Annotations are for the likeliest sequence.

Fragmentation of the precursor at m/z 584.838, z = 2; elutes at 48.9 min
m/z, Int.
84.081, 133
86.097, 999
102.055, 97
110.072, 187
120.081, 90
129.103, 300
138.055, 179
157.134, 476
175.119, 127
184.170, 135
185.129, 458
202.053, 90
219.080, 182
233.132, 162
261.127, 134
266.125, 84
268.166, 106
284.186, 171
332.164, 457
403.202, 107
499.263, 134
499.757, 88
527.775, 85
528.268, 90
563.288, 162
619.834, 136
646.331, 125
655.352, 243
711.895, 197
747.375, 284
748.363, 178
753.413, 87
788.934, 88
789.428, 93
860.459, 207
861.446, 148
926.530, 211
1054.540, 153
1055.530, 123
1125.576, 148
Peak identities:
84.081,imm(K-NH3)
86.097,imm(L/I)
102.055,imm(E)
175.119,y1
926.530,y8
Match: KNPDALELLR [toss-up, 60%]
Observed mass: 1167.661 Da
Probably co-isolated: IAM[Oxidation]LAIAGHLTQQNTR/3 at m/z 585.32, with b2 185.129, b3 332.164, y5 646.331, y6 747.375, y7 860.459, y9 1054.540, y10 1125.576

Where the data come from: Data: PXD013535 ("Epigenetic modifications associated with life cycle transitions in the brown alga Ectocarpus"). The sample was obtained from Ectocarpus siliculosus. Recorded for this sample: strain: Ec32; material: histones from isolated nuclei; extract: acid-extracted histones, SDS-PAGE gel band, protease digest. The protease here was trypsin. MS/MS on Q Exactive HF-X, fragmentation by HCD.